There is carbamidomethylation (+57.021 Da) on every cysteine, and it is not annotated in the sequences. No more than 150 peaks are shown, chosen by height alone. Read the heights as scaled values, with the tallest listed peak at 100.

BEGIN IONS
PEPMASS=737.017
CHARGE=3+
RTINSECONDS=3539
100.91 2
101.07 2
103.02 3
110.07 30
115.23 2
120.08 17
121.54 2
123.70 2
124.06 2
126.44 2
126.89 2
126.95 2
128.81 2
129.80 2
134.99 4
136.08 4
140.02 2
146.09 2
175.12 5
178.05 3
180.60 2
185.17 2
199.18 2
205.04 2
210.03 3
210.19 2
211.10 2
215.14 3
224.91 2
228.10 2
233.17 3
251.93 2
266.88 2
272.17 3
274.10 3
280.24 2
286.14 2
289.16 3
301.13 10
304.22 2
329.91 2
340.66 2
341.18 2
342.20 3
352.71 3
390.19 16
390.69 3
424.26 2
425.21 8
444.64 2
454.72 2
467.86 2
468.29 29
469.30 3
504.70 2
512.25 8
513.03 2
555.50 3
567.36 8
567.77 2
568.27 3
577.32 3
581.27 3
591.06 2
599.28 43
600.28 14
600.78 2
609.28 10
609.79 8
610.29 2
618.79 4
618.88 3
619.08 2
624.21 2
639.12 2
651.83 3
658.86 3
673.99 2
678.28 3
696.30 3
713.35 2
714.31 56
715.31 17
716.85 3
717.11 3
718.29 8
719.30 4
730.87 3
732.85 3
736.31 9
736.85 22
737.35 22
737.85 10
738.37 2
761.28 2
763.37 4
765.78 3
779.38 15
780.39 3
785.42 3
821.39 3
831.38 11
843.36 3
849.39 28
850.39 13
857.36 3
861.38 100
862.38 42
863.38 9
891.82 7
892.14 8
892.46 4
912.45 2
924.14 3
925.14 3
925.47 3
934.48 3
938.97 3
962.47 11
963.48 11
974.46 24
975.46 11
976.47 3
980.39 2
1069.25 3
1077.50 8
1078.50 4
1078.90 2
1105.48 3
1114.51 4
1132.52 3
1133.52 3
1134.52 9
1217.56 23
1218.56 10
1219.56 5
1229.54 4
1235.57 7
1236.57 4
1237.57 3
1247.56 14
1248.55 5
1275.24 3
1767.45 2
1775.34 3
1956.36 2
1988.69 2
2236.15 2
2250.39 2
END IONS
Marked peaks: 175.12 y1 +R, 425.21 y3 +YS, 512.25 y4 +S, 599.28 y5 +S, 714.31 y6 +D, 861.38 y7 +F, 974.46 y8 +L, 1132.52 y10 +GT, 1247.56 y11 +D, 301.13 b2 +YH, 849.39 b7, 962.47 b8 +L, 1077.50 b9 +D, 1134.52 b10 +G, 567.77 b10^2+, 1235.57 b11 +T, 581.27 y5-H2O, 696.30 y6-H2O, 843.36 y7-H2O, 1114.51 y10-H2O, 1229.54 y11-H2O, 779.38 y14-NH3^2+, 718.29 b6-H2O, 831.38 b7-H2O, 1217.56 b11-H2O, 609.28 b11-H2O^2+, 821.39 a7, 934.48 a8, 215.14 TL internal, 274.10 DGT internal, 286.14 LDG internal, 342.20 LLD internal, 110.07 immonium H, 120.08 immonium F, 136.08 immonium Y, 568.27 b10^2+ isotope, 600.28 y5 isotope, 609.79 b11-H2O^2+ isotope, 610.29 b11-H2O^2+ 2nd isotope, 715.31 y6 isotope, 719.30 b6-H2O isotope, 850.39 b7 isotope, 862.38 y7 isotope, 863.38 y7 2nd isotope, 963.48 b8 isotope, 975.46 y8 isotope, 976.47 y8 2nd isotope, 1078.50 b9 isotope, 1133.52 y10 isotope, 1218.56 b11-H2O isotope, 1219.56 b11-H2O 2nd isotope, 1236.57 b11 isotope, 1237.57 b11 2nd isotope, 1248.55 y11 isotope
Candidate peptides: {"YHYNGTLLDGTLFDSSYSR": "99%"}
Modifications: none; Theoretical neutral mass: 2208.0124 Da; Intensity explained: 65%; Bonds covered: 12 of 18; From protein: Peptidyl-prolyl cis-trans isomerase FKBP9 (FKBP9, O95302); Taxon: Homo sapiens; Precursor neutral mass: 2208.029 Da; Stretches of unproven order: Y1-H2, Y3-L7, Y17-S18

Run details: Species of origin: Homo sapiens. Recorded for this sample: strain: U2OS; material: cells; method: Q Exactive HF; fraction: F4. Proteolysis was carried out with trypsin. The fragments were produced by HCD.